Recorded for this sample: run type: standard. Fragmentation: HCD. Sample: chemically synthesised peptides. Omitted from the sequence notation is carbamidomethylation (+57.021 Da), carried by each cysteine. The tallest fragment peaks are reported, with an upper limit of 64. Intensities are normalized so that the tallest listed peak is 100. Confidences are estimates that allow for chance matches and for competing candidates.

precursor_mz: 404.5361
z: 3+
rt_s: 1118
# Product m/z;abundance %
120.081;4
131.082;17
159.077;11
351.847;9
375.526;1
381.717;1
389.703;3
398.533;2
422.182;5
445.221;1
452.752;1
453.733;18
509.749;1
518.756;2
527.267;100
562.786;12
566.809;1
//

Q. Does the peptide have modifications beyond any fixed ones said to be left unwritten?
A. The answer is no.

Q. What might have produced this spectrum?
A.
1. SAFQRSICSR (confidence 99%)

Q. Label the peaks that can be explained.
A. 527.267 y8++ | 453.733 y7++ | 131.082 a2+ | 562.786 y9++ | 159.077 b2+ | 351.847 y8+++ | 422.182 y3+ | 120.081 immonium F | 389.703 y6++ | 518.756 y8-NH3++ | 398.533 prec-H2O+++ | 445.221 y7-NH3++ | 375.526 y9+++